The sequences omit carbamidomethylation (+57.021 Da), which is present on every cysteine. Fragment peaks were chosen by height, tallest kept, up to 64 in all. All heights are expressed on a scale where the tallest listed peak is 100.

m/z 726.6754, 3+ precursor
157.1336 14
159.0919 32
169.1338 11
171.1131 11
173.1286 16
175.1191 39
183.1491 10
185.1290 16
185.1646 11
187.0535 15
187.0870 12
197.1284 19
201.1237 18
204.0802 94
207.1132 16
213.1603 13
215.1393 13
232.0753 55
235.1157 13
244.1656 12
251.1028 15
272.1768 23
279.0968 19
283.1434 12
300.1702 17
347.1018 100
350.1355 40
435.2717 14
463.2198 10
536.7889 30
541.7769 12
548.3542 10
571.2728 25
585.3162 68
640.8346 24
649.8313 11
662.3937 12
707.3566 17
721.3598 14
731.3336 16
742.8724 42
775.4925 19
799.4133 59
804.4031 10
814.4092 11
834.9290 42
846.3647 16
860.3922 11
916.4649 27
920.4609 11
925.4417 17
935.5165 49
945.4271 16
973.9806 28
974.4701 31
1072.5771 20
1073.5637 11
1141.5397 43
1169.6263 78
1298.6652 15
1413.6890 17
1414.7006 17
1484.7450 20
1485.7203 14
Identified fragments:
157.1336 int AL-CO
175.1191 y1+
185.1290 int AL
204.0802 a2+
232.0753 b2+
251.1028 int DY-CO
279.0968 int DY
347.1018 b3+
350.1355 int ADY
435.2717 y3+
463.2198 int DYAL
536.7889 y8++
548.3542 y4+
585.3162 y9++
640.8346 y10-H2O++
649.8313 y10++
662.3937 y5+
707.3566 y11++
742.8724 y12++
775.4925 y6+
799.4133 y13++
834.9290 y14++
916.4649 y15++
935.5165 y7+
973.9806 y16++
1072.5771 y8+
1169.6263 y9+
1298.6652 y10+
1413.6890 y11+
1414.7006 y11+ 13C
1484.7450 y12+
Hits:
  CADYALADEPHCLNIFIR (high)
Monoisotopic mass: 2177.0034 Da
Error: +0.4 ppm
Explained intensity: 66%
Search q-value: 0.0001
Precursor neutral mass: 2177.004 Da
Order not shown by the fragments: C1-A2, F16-I17

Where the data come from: Enzyme used for proteolysis: trypsin.